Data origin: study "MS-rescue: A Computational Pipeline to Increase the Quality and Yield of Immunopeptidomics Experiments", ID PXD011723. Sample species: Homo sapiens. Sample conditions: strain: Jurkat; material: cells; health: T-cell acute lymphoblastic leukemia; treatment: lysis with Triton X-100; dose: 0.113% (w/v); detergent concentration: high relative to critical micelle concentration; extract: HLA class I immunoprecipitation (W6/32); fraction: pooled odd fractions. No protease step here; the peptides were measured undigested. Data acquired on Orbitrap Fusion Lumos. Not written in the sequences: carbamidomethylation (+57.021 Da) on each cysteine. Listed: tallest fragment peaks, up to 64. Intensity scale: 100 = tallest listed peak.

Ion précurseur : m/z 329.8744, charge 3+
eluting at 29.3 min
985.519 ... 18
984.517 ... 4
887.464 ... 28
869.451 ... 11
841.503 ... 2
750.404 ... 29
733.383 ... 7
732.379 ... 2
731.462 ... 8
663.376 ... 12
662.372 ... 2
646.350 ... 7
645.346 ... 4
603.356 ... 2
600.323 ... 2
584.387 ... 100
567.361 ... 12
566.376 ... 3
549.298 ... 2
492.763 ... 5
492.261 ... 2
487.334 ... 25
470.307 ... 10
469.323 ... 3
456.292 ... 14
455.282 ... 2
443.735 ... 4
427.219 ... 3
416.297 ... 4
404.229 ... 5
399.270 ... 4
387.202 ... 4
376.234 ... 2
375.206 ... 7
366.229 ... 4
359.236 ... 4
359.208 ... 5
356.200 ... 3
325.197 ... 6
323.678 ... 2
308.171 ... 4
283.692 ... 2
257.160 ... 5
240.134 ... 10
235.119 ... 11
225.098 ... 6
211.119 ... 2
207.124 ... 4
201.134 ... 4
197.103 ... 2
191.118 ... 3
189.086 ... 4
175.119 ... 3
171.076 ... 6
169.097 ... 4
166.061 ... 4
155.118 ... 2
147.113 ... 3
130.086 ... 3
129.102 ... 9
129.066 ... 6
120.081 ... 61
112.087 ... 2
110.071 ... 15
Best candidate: KGAFPARLK [0.99]
Modifications: none
Molecular formula: C46H78N14O10
Share of listed intensity explained: 54%
Bonds covered: 5 of 8
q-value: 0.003
From protein: Tyrosine-protein phosphatase non-receptor type 9 (PTPN9, P43378)
Residues: 176-184
Species: Homo sapiens
Neutral mass: 986.601 Da
Fragment matches: 112.087 -> imm. R-NH3, 120.081 -> b3-H2O++, 129.066 -> internal-GA, 129.102 -> y1-H2O, 130.086 -> y1-NH3, 147.113 -> y1, 169.097 -> b2-NH3, 240.134 -> b3-NH3, 257.160 -> b3, 325.197 -> internal-PAR, 356.200 -> b7-NH3++, 366.229 -> y6++, 376.234 -> a4, 387.202 -> b4-NH3, 399.270 -> y3-NH3, 404.229 -> b4, 416.297 -> y3, 469.323 -> y4-H2O, 470.307 -> y4-NH3, 487.334 -> y4, 567.361 -> y5-NH3, 584.387 -> y5, 731.462 -> y6, 841.503 -> b8